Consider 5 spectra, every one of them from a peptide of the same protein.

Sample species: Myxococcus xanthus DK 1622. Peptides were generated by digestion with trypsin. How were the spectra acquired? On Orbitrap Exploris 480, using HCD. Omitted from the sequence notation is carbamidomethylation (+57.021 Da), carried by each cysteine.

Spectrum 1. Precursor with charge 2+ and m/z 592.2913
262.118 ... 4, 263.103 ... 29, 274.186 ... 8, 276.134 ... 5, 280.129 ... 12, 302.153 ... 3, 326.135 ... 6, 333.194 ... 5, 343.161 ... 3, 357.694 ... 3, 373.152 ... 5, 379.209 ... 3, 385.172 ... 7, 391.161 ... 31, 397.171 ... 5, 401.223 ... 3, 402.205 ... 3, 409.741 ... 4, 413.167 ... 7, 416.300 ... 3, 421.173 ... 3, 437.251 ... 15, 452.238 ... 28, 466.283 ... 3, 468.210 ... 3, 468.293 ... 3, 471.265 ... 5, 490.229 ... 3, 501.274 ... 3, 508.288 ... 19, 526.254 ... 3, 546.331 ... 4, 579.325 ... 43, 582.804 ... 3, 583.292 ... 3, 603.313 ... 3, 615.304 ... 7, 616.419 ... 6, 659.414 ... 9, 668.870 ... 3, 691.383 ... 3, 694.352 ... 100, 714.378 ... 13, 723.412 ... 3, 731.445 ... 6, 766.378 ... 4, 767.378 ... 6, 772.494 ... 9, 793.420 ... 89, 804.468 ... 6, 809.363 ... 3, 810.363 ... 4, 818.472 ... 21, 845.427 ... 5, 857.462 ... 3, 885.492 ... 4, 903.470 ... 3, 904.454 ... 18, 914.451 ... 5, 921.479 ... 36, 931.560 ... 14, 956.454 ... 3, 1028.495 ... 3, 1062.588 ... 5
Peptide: DFQVDAAYVR
Match confidence: firm
Interpreted peaks: 263.103 -> b2 | 274.186 -> y2 | 276.134 -> FQ internal | 343.161 -> QVD internal | 373.152 -> b3-H2O | 391.161 -> b3 | 421.173 -> DAAY internal | 437.251 -> y3 | 452.238 -> y8-H2O^2 | 490.229 -> b4 | 508.288 -> y4 | 579.325 -> y5 | 583.292 -> parent-H2O^2 | 694.352 -> y6 | 793.420 -> y7 | 903.470 -> y8-H2O | 904.454 -> y8-NH3 | 921.479 -> y8
Probable co-eluting peptide: SDKAVNVMLSDTVLKR [z=3] - 416.300 -> y3 | 616.419 -> y5 | 714.378 -> b7 | 731.445 -> y6 | 818.472 -> y7 | 931.560 -> y8

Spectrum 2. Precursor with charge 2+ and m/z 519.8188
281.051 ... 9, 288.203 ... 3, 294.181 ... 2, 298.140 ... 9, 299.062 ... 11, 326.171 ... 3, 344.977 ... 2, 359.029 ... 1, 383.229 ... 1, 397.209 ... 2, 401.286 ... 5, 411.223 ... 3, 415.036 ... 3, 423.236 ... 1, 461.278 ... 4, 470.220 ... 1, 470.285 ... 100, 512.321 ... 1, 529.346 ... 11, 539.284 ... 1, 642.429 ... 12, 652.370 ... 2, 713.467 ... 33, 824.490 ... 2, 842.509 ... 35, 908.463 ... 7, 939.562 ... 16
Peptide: VPEALQLLR
Match confidence: firm
Interpreted peaks: 288.203 -> y2 | 298.140 -> PEA internal | 326.171 -> b3 | 397.209 -> b4 | 401.286 -> y3 | 411.223 -> PEAL internal | 461.278 -> y8-H2O^2 | 470.285 -> y8^2 | 512.321 -> y4-NH3 | 529.346 -> y4 | 539.284 -> PEALQ internal | 642.429 -> y5 | 652.370 -> PEALQL internal | 713.467 -> y6 | 842.509 -> y7 | 939.562 -> y8

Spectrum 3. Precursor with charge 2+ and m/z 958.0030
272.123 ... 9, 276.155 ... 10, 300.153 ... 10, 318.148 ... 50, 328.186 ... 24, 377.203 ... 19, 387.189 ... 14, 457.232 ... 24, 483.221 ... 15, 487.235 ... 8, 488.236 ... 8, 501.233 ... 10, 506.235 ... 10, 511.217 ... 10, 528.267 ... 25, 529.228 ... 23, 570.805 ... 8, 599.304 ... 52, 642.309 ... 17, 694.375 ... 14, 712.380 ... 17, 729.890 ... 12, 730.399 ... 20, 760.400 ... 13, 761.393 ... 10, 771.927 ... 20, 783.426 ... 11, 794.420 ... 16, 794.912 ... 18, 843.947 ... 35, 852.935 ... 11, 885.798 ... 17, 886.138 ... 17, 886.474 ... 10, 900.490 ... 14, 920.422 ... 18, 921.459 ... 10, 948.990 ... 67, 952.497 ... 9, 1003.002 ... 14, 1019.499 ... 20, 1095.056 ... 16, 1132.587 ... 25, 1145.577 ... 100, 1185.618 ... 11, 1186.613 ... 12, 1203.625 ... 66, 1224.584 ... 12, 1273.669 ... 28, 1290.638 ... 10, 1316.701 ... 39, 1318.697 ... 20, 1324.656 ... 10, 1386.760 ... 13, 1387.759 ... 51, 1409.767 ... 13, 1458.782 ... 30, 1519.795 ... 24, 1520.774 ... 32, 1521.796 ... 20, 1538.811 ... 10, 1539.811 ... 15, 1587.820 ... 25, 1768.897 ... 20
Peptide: DLVEAAIALVREEETEK
Match confidence: firm
Interpreted peaks: 272.123 -> EAA internal | 276.155 -> y2 | 300.153 -> VEA internal | 328.186 -> b3 | 377.203 -> y3 | 457.232 -> b4 | 488.236 -> y4-H2O | 528.267 -> b5 | 599.304 -> b6 | 694.375 -> y12^2 | 712.380 -> b7 | 729.890 -> y13^2 | 761.393 -> b14-NH3^2 | 783.426 -> b8 | 794.420 -> y14^2 | 843.947 -> y15^2 | 900.490 -> y16^2 | 920.422 -> y7 | 948.990 -> parent-H2O^2 | 1019.499 -> y8 | 1132.587 -> y9 | 1185.618 -> y10-H2O | 1186.613 -> y10-H2O M+1 | 1203.625 -> y10 | 1316.701 -> y11 | 1387.759 -> y12 | 1409.767 -> b13 | 1458.782 -> y13 | 1521.796 -> b14-NH3 | 1538.811 -> b14 | 1539.811 -> b14 M+1 | 1587.820 -> y14 | 1768.897 -> b16

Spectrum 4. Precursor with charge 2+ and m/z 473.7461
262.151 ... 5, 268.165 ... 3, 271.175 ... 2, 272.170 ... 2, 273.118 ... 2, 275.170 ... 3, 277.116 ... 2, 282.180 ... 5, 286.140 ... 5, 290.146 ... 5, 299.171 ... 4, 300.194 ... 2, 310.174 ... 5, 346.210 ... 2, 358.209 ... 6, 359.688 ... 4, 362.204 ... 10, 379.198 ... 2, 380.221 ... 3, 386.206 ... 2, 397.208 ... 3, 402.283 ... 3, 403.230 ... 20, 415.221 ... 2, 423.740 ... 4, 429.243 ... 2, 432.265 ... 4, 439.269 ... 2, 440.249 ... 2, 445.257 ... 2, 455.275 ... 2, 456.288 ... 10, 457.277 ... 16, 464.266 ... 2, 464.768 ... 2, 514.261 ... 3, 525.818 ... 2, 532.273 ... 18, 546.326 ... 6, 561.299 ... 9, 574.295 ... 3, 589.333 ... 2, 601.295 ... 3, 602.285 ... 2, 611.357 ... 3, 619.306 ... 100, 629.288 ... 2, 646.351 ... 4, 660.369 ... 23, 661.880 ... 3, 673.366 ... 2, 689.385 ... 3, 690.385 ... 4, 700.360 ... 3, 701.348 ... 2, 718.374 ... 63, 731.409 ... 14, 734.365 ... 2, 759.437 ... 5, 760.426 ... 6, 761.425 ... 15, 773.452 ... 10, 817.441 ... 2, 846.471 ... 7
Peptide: EVVSELDR
Match confidence: firm
Interpreted peaks: 273.118 -> y2-NH3 | 290.146 -> y2 | 300.194 -> a3 | 310.174 -> b3-H2O | 359.688 -> y6^2 | 386.206 -> y3-NH3 | 397.208 -> b4-H2O | 403.230 -> y3 | 415.221 -> b4 | 514.261 -> y4-H2O | 532.273 -> y4 | 601.295 -> y5-H2O | 619.306 -> y5 | 700.360 -> y6-H2O | 701.348 -> y6-NH3 | 718.374 -> y6 | 817.441 -> y7

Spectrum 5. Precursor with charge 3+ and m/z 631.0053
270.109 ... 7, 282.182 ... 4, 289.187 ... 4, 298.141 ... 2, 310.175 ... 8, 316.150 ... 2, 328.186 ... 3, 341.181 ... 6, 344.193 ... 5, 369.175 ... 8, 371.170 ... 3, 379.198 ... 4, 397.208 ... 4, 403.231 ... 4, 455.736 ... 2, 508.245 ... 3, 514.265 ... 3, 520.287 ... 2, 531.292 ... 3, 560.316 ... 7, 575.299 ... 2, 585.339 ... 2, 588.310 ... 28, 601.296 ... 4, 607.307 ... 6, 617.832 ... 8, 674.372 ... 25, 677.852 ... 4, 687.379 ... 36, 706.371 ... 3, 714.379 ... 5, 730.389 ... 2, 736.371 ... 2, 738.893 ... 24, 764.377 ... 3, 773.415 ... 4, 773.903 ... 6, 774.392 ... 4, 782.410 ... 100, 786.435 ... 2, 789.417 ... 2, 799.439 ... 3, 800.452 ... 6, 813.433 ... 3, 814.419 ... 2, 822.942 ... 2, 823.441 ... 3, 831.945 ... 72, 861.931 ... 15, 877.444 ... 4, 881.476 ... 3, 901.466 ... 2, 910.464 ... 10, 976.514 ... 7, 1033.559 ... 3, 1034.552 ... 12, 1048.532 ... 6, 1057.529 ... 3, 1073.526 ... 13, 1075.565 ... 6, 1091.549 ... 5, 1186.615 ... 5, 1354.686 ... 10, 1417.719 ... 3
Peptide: EVVSELDRYIVGQNAAK
Match confidence: good
Interpreted peaks: 289.187 -> y3 | 298.141 -> VSE-H2O internal | 310.175 -> b3-H2O | 316.150 -> VSE internal | 328.186 -> b3 | 344.193 -> y7^2 | 371.170 -> GQNA internal | 397.208 -> b4-H2O | 403.231 -> y4 | 455.736 -> b8-H2O^2 | 514.265 -> y5-NH3 | 531.292 -> y5 | 560.316 -> y10^2 | 588.310 -> y6 | 617.832 -> y11^2 | 674.372 -> y12^2 | 687.379 -> y7 | 736.371 -> b13-NH3^2 | 738.893 -> y13^2 | 773.903 -> y14-NH3^2 | 782.410 -> y14^2 | 822.942 -> y15-H2O^2 | 823.441 -> y15-H2O^2 M+1 | 831.945 -> y15^2 | 881.476 -> y16^2 | 910.464 -> b8-H2O | 1073.526 -> b9-H2O | 1186.615 -> b10-H2O

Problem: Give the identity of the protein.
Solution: ATP-dependent protease ATPase subunit HslU (hslU, Q1D801).

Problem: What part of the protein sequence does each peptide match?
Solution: EVVSELDR (8-15), EVVSELDRYIVGQNAAK (8-24), DLVEAAIALVREEETEK (102-118), VPEALQLLR (231-239), DFQVDAAYVR (433-442).

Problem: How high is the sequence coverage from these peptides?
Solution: They cover 12% of the protein, 53 of its 459 residues.